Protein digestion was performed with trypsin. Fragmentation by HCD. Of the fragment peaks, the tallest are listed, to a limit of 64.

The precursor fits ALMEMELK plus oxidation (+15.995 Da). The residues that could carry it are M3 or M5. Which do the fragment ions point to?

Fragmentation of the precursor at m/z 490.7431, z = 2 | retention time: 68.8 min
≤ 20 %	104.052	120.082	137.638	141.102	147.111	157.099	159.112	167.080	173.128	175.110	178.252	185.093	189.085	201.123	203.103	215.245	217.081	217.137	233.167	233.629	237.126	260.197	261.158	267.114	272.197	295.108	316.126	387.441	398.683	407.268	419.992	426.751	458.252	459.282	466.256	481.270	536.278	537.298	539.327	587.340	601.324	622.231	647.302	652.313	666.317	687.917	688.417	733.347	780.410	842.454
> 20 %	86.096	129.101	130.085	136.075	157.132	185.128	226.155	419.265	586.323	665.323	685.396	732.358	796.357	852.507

Ion evidence (y4 at 536.278 and y5 at 665.323) fits M5, not M3. It sits on M5: ALMEM[+15.9949]ELK.

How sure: very high, 99%
Fragment ions: y1 at 147.111 | y2 at 260.197 | y4 at 536.278 | y5 at 665.323 | y6 at 796.357 | y6²⁺ at 398.683 | b2 at 185.128 | y1-H2O at 129.101 | y1-NH3 at 130.085 | y5-H2O at 647.302 | y6-CH4SO at 732.358 | a2 at 157.132 | Imm-L/I at 86.096 | Imm-M at 104.052